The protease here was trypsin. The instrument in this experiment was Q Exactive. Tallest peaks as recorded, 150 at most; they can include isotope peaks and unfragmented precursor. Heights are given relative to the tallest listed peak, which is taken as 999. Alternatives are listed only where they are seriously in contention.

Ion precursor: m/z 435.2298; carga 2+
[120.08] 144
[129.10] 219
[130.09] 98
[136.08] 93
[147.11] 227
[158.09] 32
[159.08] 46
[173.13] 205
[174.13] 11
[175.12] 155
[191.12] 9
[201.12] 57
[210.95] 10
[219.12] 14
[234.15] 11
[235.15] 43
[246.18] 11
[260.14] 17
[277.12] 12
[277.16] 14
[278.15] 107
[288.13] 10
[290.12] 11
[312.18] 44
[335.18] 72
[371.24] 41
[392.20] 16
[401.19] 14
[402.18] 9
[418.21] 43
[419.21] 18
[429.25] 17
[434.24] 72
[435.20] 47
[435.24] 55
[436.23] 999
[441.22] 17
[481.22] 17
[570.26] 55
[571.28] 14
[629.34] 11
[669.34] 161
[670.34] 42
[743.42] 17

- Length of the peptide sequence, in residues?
  It contains 7 residues.

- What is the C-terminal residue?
  It is arginine (R).

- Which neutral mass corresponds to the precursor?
  The neutral mass is 868.445 Da, from (m/z − 1.00728) × 2.

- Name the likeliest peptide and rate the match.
  TVVEEHR
How sure: 98%

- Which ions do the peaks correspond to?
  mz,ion
175.12,y1+
312.18,y2+
441.22,y3+
570.26,y4+
669.34,y5+
201.12,b2+
158.09,y1-NH3+
277.12,y4-NH3++
173.13,a2+
174.13,a2+ iso1
670.34,y5+ iso1

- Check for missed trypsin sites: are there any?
  The peptide contains none.

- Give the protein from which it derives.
  Molybdopterin synthase catalytic subunit (MOCS2, O22827), residues 164 to 170 (not unique: other genes encoding it, 1).

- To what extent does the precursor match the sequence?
  Theory gives m/z 435.2274; the error is then +5.5 ppm.